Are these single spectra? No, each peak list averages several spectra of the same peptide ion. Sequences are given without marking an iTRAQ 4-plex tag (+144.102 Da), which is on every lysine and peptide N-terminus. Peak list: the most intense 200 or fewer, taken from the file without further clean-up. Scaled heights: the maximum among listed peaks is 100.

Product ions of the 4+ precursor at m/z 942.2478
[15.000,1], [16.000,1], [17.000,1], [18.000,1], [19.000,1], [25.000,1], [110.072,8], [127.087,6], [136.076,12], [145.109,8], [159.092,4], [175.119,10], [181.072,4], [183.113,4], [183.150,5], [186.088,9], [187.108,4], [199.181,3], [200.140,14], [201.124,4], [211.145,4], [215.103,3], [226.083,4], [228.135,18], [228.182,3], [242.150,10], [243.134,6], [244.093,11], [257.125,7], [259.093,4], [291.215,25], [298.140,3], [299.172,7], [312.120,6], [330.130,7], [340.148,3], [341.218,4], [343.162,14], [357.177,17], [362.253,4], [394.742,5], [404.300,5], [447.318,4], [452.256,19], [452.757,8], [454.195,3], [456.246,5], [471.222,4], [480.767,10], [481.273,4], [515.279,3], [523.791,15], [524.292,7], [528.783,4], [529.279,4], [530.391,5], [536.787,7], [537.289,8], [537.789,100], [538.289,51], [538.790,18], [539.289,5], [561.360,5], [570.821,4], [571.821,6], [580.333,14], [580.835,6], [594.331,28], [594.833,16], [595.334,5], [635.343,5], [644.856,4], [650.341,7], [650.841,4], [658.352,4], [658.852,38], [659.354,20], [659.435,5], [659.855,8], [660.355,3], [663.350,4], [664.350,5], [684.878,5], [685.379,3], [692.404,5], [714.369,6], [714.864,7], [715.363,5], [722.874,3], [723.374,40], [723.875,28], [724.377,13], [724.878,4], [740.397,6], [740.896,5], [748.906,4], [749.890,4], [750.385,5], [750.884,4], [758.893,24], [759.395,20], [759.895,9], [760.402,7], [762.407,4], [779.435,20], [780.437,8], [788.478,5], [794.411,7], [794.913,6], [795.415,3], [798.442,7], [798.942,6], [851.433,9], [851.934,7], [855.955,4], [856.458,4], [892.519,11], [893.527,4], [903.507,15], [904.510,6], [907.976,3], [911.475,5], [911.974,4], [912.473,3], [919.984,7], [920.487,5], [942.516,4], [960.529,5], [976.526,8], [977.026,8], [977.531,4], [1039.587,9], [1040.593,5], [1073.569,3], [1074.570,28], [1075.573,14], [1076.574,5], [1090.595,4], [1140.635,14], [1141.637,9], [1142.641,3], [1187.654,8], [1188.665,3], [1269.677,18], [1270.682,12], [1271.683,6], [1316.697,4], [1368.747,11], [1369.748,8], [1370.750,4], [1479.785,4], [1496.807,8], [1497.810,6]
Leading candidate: IKEEDGNIEEAANILQDVQVETFISMNKR (confident)
Molecular formula: C154[13C]9H269N42[15N]3O54S
Theoretical neutral mass: 3764.9620 Da
Matched intensity: 85%
Cleavages seen: 27 of 28
Stretches of unproven order: I1-K2
Peak assignments:
175.119	y1
447.318	y2
561.360	y3
692.404	y4
779.435	y5
892.519	y6
1039.587	y7
1140.635	y8
570.821	y8(2+)
1269.677	y9
635.343	y9(2+)
1368.747	y10
684.878	y10(2+)
1496.807	y11
748.906	y11(2+)
798.442	y12(2+)
855.955	y13(2+)
919.984	y14(2+)
976.526	y15(2+)
530.391	b2
659.435	b3
788.478	b4
394.742	b4(2+)
903.507	b5
452.256	b5(2+)
960.529	b6
480.767	b6(2+)
1074.570	b7
537.789	b7(2+)
1187.654	b8
594.331	b8(2+)
1316.697	b9
658.852	b9(2+)
723.374	b10(2+)
758.893	b11(2+)
794.411	b12(2+)
851.433	b13(2+)
907.976	b14(2+)
762.407	y5-NH3
1479.785	y11-NH3
740.397	y11-NH3(2+)
911.475	y14-NH3(2+)
528.783	b7-H2O(2+)
650.341	b9-NH3(2+)
714.369	b10-H2O(2+)
714.864	b10-NH3(2+)
749.890	b11-H2O(2+)
750.385	b11-NH3(2+)
183.113	int IS-H2O
186.088	int AN
187.108	int DV-CO
200.140	int NI-CO
201.124	int IS
215.103	int DV
228.135	int NI
242.150	int LQ
243.134	int IE
244.093	int QD
257.125	int AAN
259.093	int EE
299.172	int ANI
312.120	int EEA-H2O
330.130	int EEA
341.218	int NIL
343.162	int QDV
357.177	int NIE
456.246	int LQDV
471.222	int QDVQ
145.109	cleaved tag
452.757	b5(2+) isotope
481.273	b6(2+) isotope
529.279	b7-H2O(2+) isotope
538.289	b7(2+) isotope
538.790	b7(2+) 2nd isotope
539.289	b7(2+) 3rd isotope
594.833	b8(2+) isotope
595.334	b8(2+) 2nd isotope
650.841	b9-NH3(2+) isotope
659.354	b9(2+) isotope
659.855	b9(2+) 2nd isotope
660.355	b9(2+) 3rd isotope
685.379	y10(2+) isotope
715.363	b10-NH3(2+) isotope
723.875	b10(2+) isotope
724.377	b10(2+) 2nd isotope
724.878	b10(2+) 3rd isotope
740.896	y11-NH3(2+) isotope
750.884	b11-NH3(2+) isotope
759.395	b11(2+) isotope
759.895	b11(2+) 2nd isotope
760.402	b11(2+) 3rd isotope
780.437	y5 isotope
794.913	b12(2+) isotope
795.415	b12(2+) 2nd isotope
798.942	y12(2+) isotope
851.934	b13(2+) isotope
856.458	y13(2+) isotope
893.527	y6 isotope
904.510	b5 isotope
911.974	y14-NH3(2+) isotope
912.473	y14-NH3(2+) 2nd isotope
920.487	y14(2+) isotope
977.026	y15(2+) isotope
977.531	y15(2+) 2nd isotope
1040.593	y7 isotope
1075.573	b7 isotope
1076.574	b7 2nd isotope
1141.637	y8 isotope
1142.641	y8 2nd isotope
1188.665	b8 isotope
1270.682	y9 isotope
1271.683	y9 2nd isotope
1369.748	y10 isotope
1370.750	y10 2nd isotope
1497.810	y11 isotope

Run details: Sample: Plasmodium falciparum. The fragmentation method was HCD.